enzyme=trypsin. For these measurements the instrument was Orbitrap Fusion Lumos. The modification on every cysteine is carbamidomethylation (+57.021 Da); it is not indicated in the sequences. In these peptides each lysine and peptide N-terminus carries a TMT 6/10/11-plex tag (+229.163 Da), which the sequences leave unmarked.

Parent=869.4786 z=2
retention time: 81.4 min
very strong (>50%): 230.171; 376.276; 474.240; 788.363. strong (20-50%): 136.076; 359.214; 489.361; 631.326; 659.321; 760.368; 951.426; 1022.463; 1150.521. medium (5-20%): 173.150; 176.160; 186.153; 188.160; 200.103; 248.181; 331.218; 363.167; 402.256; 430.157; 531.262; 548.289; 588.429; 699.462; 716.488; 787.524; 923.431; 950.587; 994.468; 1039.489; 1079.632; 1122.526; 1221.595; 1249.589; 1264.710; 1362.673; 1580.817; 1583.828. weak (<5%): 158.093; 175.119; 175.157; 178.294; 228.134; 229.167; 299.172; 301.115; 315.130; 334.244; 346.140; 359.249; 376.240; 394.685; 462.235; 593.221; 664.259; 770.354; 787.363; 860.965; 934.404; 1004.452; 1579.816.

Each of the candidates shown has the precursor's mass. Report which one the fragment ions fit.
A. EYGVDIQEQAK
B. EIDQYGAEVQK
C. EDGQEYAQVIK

C = EDGQEYAQVIK. The b and y ion matches total 3 for A, 3 for B and 18 for C.

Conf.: 0.99
Peak annotations: 136.076 is Imm-Y; 200.103 is int AQ; 228.134 is int QV; 230.171 is intact tag; 299.172 is int AQV; 301.115 is int DGQ; 315.130 is int GQE; 331.218 is a1; 359.214 is b1; 359.249 is y1-NH3; 363.167 is int YAQ; 376.276 is y1; 430.157 is int DGQE; 462.235 is int YAQV; 474.240 is b2; 489.361 is y2; 531.262 is b3; 588.429 is y3; 631.326 is a4; 659.321 is b4; 699.462 is y4-NH3; 716.488 is y4; 760.368 is a5; 770.354 is b5-H2O; 787.524 is y5; 788.363 is b5; 860.965 is precursor-NH3++; 923.431 is a6; 934.404 is b6-NH3; 950.587 is y6; 951.426 is b6; 994.468 is a7; 1004.452 is b7-H2O; 1022.463 is b7; 1079.632 is y7; 1122.526 is a8; 1150.521 is b8; 1221.595 is a9; 1249.589 is b9; 1264.710 is y9; 1362.673 is b10